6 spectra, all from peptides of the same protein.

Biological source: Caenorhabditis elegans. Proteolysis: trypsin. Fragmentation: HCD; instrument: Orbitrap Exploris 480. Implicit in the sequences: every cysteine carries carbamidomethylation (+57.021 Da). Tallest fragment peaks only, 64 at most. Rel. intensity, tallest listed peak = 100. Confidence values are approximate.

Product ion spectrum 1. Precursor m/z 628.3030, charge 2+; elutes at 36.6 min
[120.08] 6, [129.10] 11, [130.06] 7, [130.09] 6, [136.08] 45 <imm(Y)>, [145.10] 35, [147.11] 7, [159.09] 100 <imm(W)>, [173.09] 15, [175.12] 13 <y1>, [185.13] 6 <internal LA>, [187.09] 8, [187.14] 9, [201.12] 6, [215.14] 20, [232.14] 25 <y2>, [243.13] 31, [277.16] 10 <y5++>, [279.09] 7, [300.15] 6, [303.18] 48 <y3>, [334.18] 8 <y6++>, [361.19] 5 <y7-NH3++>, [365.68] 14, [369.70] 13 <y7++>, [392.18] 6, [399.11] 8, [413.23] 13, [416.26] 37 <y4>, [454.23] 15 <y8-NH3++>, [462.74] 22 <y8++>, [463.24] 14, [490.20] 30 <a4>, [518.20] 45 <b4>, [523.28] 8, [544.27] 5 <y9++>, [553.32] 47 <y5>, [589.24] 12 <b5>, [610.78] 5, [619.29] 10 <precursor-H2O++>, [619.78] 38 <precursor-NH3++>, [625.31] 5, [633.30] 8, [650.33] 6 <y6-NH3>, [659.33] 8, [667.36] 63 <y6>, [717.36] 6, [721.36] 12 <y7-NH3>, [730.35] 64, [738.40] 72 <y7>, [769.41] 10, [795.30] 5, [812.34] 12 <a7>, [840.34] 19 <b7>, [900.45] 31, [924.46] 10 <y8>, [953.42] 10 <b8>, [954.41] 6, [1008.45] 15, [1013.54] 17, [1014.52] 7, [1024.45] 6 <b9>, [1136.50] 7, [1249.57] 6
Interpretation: [Gln->pyro-Glu]-QGYWANHLAGR
Probability correct: 99%
Runners-up: none

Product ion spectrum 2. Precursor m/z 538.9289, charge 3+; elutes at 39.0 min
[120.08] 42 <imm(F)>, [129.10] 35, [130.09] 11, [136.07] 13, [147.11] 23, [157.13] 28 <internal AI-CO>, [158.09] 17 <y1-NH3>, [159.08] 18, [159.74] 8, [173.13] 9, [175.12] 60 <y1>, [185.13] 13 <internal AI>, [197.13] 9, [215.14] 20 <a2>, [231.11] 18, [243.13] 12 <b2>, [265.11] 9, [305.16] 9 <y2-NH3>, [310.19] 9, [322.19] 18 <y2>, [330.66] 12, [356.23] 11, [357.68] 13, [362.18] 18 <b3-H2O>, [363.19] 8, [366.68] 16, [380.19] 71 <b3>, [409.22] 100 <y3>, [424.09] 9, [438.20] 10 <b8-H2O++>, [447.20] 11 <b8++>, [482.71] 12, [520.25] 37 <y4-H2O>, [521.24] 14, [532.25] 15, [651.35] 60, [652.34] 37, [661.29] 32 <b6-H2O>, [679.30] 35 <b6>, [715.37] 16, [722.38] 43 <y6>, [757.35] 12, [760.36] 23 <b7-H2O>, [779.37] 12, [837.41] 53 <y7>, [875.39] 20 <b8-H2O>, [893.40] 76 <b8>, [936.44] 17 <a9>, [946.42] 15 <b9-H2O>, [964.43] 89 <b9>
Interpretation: ELHPDSVDAIESFR
Probability correct: 99%
Runners-up: none

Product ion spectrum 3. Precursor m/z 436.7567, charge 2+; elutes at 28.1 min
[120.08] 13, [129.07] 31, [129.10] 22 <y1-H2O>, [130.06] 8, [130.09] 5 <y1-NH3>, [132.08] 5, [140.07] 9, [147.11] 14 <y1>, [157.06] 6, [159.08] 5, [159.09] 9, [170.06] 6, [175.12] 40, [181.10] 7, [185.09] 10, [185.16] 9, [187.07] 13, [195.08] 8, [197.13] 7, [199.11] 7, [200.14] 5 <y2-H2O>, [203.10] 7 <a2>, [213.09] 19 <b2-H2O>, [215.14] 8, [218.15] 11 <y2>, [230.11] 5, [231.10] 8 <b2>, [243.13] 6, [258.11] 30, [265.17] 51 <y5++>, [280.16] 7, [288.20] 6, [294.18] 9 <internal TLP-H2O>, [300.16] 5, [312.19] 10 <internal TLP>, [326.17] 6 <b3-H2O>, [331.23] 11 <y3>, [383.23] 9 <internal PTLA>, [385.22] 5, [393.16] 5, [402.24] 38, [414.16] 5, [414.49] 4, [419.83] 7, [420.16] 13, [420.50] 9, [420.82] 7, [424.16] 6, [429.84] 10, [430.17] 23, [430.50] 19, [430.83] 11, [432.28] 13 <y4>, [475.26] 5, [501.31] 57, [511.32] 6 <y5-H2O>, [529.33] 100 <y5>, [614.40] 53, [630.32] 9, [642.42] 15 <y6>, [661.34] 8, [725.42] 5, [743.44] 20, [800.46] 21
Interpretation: ETLPTLAK
Probability correct: 99%
Runners-up: none

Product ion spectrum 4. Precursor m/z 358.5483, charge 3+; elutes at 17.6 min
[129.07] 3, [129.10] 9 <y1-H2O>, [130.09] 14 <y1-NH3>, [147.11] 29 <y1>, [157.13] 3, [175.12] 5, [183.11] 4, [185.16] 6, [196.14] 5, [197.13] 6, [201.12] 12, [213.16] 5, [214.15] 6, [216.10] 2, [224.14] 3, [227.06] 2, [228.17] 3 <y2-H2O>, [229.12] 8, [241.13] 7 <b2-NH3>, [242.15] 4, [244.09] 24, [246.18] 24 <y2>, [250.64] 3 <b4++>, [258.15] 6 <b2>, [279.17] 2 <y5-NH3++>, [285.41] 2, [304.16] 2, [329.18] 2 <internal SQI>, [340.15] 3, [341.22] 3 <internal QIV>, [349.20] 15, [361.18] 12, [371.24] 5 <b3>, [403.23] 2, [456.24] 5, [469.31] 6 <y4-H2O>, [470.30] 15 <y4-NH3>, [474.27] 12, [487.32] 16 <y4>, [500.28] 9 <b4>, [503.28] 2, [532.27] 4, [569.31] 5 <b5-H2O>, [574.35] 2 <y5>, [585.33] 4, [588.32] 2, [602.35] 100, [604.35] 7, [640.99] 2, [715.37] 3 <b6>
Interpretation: TRLESQIVK
Probability correct: 99%
Runners-up: none

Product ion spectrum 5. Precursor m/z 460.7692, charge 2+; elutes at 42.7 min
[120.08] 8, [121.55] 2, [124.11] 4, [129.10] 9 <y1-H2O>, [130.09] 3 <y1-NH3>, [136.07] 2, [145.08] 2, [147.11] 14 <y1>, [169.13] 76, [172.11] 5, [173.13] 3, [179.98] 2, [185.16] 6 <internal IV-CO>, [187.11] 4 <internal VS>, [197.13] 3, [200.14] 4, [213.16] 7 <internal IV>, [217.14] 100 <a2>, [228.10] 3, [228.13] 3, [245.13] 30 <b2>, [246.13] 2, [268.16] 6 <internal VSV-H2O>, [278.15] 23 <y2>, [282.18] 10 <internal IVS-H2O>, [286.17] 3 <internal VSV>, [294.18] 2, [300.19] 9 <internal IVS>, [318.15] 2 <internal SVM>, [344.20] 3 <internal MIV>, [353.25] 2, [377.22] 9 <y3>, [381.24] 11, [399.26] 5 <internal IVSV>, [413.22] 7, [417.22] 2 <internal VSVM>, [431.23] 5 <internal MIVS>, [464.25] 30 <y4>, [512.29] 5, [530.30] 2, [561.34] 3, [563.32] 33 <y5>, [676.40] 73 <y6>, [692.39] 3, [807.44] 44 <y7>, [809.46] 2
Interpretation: IMIVSVMK
Probability correct: 99%
Runners-up: none

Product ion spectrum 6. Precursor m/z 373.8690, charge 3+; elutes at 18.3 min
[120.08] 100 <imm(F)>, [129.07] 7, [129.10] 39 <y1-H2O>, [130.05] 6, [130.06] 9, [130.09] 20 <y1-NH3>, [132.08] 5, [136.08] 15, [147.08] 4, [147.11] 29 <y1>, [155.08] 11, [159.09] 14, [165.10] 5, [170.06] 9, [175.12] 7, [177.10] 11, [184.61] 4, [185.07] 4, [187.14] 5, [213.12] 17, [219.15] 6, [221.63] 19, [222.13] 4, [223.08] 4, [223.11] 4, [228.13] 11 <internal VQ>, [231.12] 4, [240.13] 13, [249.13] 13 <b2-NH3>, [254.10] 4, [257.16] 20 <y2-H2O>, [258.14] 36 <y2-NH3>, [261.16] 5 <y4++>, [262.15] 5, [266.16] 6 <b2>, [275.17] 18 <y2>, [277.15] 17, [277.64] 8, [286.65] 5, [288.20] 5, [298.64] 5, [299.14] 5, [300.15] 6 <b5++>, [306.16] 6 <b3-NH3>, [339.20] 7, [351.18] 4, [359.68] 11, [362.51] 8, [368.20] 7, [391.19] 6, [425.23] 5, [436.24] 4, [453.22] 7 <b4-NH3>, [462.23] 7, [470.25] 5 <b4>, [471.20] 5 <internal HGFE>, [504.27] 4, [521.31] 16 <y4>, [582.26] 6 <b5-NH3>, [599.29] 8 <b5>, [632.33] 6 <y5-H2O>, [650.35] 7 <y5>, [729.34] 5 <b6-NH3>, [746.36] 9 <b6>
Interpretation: KHGFEFVQK
Probability correct: 99%
Runners-up: none

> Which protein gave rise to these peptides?
UDP-Glucose Glycoprotein glucosylTransferase (uggt-1, Q9GPA0).

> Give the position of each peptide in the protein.
ELHPDSVDAIESFR (255-268), KHGFEFVQK (578-586), TRLESQIVK (828-836), IMIVSVMK (1219-1226), ETLPTLAK (1247-1254), QGYWANHLAGR (1346-1356).

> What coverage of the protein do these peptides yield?
Coverage: 59 of 1493 residues, 4%.